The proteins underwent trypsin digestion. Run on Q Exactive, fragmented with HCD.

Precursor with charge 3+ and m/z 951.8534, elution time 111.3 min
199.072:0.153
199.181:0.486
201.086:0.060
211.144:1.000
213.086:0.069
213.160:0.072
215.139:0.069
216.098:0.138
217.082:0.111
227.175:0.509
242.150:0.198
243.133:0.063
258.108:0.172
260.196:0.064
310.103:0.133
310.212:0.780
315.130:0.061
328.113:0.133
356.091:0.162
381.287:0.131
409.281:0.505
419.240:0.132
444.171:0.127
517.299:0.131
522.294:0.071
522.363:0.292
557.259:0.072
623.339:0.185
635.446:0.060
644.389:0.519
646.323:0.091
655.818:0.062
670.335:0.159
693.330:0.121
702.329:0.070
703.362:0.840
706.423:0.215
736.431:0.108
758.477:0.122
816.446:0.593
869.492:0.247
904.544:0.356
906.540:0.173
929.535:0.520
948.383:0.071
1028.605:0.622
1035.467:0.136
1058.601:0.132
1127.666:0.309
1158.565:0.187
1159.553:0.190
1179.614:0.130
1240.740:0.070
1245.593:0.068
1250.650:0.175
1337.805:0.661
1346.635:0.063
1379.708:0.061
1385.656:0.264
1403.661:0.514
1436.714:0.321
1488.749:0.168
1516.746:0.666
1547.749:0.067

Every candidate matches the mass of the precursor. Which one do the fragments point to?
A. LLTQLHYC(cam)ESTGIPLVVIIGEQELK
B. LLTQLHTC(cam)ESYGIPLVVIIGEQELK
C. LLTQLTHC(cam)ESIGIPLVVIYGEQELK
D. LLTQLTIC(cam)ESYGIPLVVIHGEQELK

A, sequence LLTQLHYC(cam)ESTGIPLVVIIGEQELK. b and y ions matched: 18 for A, 15 for B, 4 for C and 5 for D.

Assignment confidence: near certain
Peak identities:
y_2	260.196
y_4	517.299
y_6	703.362
y_7	816.446
y_8	929.535
y_9	1028.605
y_10	1127.666
y_11	1240.740
y_12	1337.805
b_2	227.175
b_6	706.423
b_7	869.492
b_9	1158.565
b_10	1245.593
b_11	1346.635
b_12	1403.661
b_12(2+)	702.329
b_13	1516.746
b_3-H2O	310.212
b_12-H2O	1385.656
b_12-H2O(2+)	693.330
a_2	199.181
a_13	1488.749
int. ES-H2O	199.072
int. IP	211.144
int. LV	213.160
int. LT	215.139
int. ES	217.082
int. QL	242.150
int. EL	243.133
int. EQ	258.108
int. GEQ	315.130
int. PLVV	409.281
int. GEQE	444.171
int. PLVVI	522.363
int. PLVVII	635.446